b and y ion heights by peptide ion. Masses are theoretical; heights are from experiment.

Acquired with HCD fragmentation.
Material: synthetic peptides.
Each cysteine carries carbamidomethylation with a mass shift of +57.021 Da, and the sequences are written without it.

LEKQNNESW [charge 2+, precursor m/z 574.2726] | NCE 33
205.097 : 999 y1
243.134 : 280 b2
292.129 : 829 y2
364.190 : 50 b6++
371.229 : 30 b3
421.172 : 10 y3
428.712 : 100 b7++
472.228 : 40 b8++
499.287 : 160 b4
535.215 : 30 y4
613.330 : 90 b5
649.258 : 40 y5
727.373 : 110 b6
777.316 : 40 y6
856.416 : 140 b7
905.411 : 410 y7
943.448 : 150 b8
1034.454 : 130 y8

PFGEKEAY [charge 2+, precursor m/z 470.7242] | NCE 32
182.081 : 999 y1
245.128 : 320 b2
253.118 : 190 y2
302.150 : 100 b3
344.669 : 100 b6++
380.187 : 140 b7++
382.161 : 20 y3
422.198 : 30 y7++
431.193 : 220 b4
510.256 : 320 y4
559.287 : 80 b5
639.298 : 50 y5
688.330 : 50 b6
696.320 : 639 y6
759.367 : 90 b7
843.388 : 519 y7

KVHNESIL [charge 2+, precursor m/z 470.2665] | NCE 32
132.102 : 819 y1
228.171 : 50 b2
245.186 : 170 y2
304.661 : 170 b5++
348.177 : 919 b6++
365.230 : 190 b3
404.719 : 180 b7++
461.261 : 30 y4
479.272 : 50 b4
608.315 : 140 b5
695.347 : 999 b6
712.362 : 50 y6
808.431 : 330 b7

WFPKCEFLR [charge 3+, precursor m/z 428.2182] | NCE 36
175.119 : 300 y1
288.203 : 130 y2
426.723 : 120 y6++
435.271 : 250 y3
475.250 : 210 y7++
548.784 : 20 y8++
564.314 : 240 y4
724.345 : 999 y5
852.440 : 450 y6
949.492 : 70 y7

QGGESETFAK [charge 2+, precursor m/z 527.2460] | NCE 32
147.113 : 450 y1
186.087 : 110 b2
218.150 : 539 y2
365.218 : 320 y3
372.151 : 20 b4
466.266 : 569 y4
595.309 : 320 y5
682.341 : 999 y6
811.383 : 90 y7
868.405 : 250 y8
925.426 : 270 y9

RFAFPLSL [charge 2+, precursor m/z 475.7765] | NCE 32
132.102 : 240 y1
219.134 : 400 y2
261.645 : 10 b4++
310.171 : 40 b5++
375.214 : 110 b3
429.271 : 30 y4
522.282 : 999 b4
619.335 : 40 b5
732.419 : 420 b6
819.451 : 130 b7

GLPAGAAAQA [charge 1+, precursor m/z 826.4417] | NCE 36
171.113 : 230 b2
218.114 : 999 y2
268.166 : 922 b3
289.151 : 384 y3
339.203 : 461 b4
360.188 : 154 y4
396.224 : 538 b5
467.261 : 999 b6
538.298 : 692 b7
609.336 : 230 b8
656.336 : 922 y8

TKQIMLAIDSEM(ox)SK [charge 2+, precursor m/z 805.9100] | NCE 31
147.113 : 130 y1
230.150 : 999 b2
234.145 : 100 y2
358.208 : 919 b3
381.180 : 180 y3
471.293 : 420 b4
510.223 : 50 y4
597.255 : 390 y5
602.333 : 370 b5
691.339 : 50 y12++
712.282 : 529 y6
715.417 : 280 b6
755.386 : 180 y13++
786.454 : 220 b7
825.366 : 549 y7
896.403 : 899 y8
899.538 : 110 b8
1009.487 : 729 y9
1014.565 : 50 b9
1140.527 : 949 y10
1253.612 : 609 y11
1381.670 : 470 y12

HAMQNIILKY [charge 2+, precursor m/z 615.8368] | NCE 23
182.081 : 140 y1
209.103 : 280 b2
310.176 : 370 y2
340.144 : 30 b3
348.168 : 90 b6++
404.710 : 160 b7++
423.260 : 160 y3
461.252 : 70 b8++
525.300 : 40 b9++
536.344 : 50 y4
582.245 : 60 b5
695.329 : 270 b6
808.413 : 699 b7
891.530 : 40 y7
921.497 : 999 b8
1022.570 : 300 y8
1049.592 : 30 b9
1093.607 : 170 y9

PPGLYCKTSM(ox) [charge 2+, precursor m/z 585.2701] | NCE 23
166.053 : 160 y1
195.113 : 20 b2
253.085 : 150 y2
354.133 : 80 y3
365.218 : 60 b4
459.231 : 40 b8++
482.228 : 30 y4
488.217 : 30 y8++
502.747 : 90 b9++
528.282 : 50 b5
536.744 : 999 y9++
642.259 : 70 y5
688.312 : 40 b6
805.322 : 100 y6
816.407 : 140 b7
917.455 : 80 b8
975.427 : 100 y8
1004.487 : 90 b9
1072.480 : 130 y9